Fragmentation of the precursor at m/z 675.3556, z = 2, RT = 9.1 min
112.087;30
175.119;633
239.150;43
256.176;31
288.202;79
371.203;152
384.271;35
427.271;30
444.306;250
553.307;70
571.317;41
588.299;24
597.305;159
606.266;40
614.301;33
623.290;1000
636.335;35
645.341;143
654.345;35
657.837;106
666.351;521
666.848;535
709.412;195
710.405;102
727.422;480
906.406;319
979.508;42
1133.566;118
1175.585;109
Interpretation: VRDHDPADIRR
Reliability: 99%
Runners-up: n/a
Elemental formula: C55H92N22O18; Calculated monoisotopic mass: 1348.6960 Da; Intensity explained: 83%; Cleavages seen: 5 of 10; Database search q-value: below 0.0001; Protein: Thioredoxin (FRAAL5903, Q0RDE1); Residues: 191-201; Taxon: Frankia alni; Measured neutral mass: 1348.697 Da
Identified fragments:
112.087;30 immonium R-NH3
175.119;633 y1
239.150;43 b2-NH3
256.176;31 b2
288.202;79 unassigned
371.203;152 b3
384.271;35 unassigned
427.271;30 unassigned
444.306;250 y3
553.307;70 int PADIR
571.317;41 unassigned
588.299;24 b10^2
597.305;159 unassigned
606.266;40 b5-NH3
614.301;33 unassigned
623.290;1000 b5
636.335;35 unassigned
645.341;143 unassigned
654.345;35 unassigned
657.837;106 unassigned
666.351;521 precursor-H2O^2
666.848;535 precursor-NH3^2
709.412;195 y6-H2O
710.405;102 unassigned
727.422;480 y6
906.406;319 b8
979.508;42 y8
1133.566;118 unassigned
1175.585;109 b10

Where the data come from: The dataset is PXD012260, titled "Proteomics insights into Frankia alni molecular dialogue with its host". Taxon: Frankia alni ACN14a. Recorded for this sample: strain: ACN14a. enzyme=trypsin. The spectra were recorded on Q Exactive.